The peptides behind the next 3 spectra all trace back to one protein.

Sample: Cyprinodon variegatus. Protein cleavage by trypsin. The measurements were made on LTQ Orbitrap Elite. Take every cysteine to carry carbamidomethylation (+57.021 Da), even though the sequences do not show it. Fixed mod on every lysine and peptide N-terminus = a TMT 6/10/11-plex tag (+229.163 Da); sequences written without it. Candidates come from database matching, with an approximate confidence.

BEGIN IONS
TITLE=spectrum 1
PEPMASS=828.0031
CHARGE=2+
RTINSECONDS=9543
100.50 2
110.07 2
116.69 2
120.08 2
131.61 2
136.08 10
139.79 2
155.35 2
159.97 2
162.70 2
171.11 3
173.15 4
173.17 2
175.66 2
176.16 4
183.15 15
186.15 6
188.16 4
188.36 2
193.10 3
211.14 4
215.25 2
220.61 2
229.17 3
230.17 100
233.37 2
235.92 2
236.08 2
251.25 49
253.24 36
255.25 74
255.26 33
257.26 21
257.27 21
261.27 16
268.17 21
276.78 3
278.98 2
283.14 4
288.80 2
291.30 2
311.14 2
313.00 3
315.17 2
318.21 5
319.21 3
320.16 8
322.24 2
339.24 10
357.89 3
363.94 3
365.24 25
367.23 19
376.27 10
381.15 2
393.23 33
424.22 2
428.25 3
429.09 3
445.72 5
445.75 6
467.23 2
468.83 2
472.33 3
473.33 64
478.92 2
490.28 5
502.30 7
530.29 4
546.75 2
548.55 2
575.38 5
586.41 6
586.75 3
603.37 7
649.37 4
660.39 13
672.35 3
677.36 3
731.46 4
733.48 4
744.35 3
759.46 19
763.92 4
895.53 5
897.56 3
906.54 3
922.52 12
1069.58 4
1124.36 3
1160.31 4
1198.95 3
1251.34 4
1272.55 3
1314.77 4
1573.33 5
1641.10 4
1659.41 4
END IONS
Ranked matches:
1) YPIGVYFLPK, probability 99%
Fragment ions: 376.27 -> y1, 473.33 -> y2, 586.41 -> y3, 733.48 -> y4, 393.23 -> b1, 490.28 -> b2, 603.37 -> b3, 660.39 -> b4, 759.46 -> b5, 922.52 -> b6, 1069.58 -> b7, 365.24 -> a1, 575.38 -> a3, 731.46 -> a5, 268.17 -> internal PIG, 320.16 -> internal GVY, 367.23 -> internal PIGV, 424.22 -> internal YFL, 467.23 -> internal GVYF, 530.29 -> internal PIGVY, 677.36 -> internal PIGVYF, 120.08 -> F immonium, 136.08 -> Y immonium, 230.17 -> intact tag

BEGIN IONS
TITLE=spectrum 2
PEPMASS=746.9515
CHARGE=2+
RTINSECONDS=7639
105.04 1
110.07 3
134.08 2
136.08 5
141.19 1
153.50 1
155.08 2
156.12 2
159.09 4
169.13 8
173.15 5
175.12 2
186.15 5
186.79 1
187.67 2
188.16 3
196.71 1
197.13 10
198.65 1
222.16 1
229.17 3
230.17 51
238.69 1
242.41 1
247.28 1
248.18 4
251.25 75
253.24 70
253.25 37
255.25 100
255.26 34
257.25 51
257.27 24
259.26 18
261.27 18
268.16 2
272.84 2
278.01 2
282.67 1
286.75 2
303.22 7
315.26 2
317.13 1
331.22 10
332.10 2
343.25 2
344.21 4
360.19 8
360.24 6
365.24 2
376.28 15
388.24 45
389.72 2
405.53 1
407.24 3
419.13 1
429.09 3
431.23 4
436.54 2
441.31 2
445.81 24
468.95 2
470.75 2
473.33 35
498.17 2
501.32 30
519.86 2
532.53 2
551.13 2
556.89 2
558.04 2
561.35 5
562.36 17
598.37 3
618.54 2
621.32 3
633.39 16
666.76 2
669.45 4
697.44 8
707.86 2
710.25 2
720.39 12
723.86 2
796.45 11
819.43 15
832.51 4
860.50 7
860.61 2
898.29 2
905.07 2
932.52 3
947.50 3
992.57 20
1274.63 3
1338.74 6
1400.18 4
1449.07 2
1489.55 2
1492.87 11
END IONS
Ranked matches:
1) TGIPVYAWK, probability 99%
Fragment ions: 376.28 -> y1, 562.36 -> y2, 633.39 -> y3, 796.45 -> y4, 992.57 -> y6, 331.22 -> b1, 388.24 -> b2, 501.32 -> b3, 598.37 -> b4, 697.44 -> b5, 860.50 -> b6, 303.22 -> a1, 360.24 -> a2, 473.33 -> a3, 669.45 -> a5, 832.51 -> a6, 268.16 -> internal GIP, 360.19 -> internal PVY, 431.23 -> internal PVYA, 136.08 -> Y immonium, 159.09 -> W immonium, 230.17 -> intact tag

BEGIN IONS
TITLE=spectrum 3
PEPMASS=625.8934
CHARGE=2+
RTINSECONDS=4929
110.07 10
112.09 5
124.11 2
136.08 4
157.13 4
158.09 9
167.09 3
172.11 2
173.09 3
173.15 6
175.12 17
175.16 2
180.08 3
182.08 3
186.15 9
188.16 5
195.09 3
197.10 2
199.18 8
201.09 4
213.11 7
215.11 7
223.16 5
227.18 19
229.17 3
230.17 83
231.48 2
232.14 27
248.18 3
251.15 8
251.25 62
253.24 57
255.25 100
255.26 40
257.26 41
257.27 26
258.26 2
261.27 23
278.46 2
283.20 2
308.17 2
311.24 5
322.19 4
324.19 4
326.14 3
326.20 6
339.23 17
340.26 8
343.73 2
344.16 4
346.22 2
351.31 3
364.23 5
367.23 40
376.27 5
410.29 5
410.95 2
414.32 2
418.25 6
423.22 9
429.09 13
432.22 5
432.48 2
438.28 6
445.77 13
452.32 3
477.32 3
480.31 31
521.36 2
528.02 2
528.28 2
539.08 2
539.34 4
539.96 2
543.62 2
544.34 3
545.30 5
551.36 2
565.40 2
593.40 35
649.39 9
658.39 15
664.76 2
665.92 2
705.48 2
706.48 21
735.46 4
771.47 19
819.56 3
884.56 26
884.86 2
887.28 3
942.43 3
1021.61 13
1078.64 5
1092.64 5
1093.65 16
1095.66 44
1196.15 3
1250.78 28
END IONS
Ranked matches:
1) HIIILAEGR, probability 99%
Fragment ions: 175.12 -> y1, 232.14 -> y2, 432.22 -> y4, 545.30 -> y5, 658.39 -> y6, 771.47 -> y7, 884.56 -> y8, 367.23 -> b1, 480.31 -> b2, 593.40 -> b3, 706.48 -> b4, 819.56 -> b5, 410.29 -> b5^2, 158.09 -> y1-NH3, 215.11 -> y2-NH3, 344.16 -> y3-NH3, 528.28 -> y5-NH3, 339.23 -> a1, 452.32 -> a2, 565.40 -> a3, 1250.78 -> parent, 340.26 -> internal III, 110.07 -> H immonium, 112.09 -> R-NH3 immonium, 230.17 -> intact tag

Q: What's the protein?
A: adenosylhomocysteinase (A0A3Q2DK66).

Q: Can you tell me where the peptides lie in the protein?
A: TGIPVYAWK (95-103), HIIILAEGR (336-344), YPIGVYFLPK (380-389).

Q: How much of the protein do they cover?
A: Coverage by residue: 28 of 433 (6%).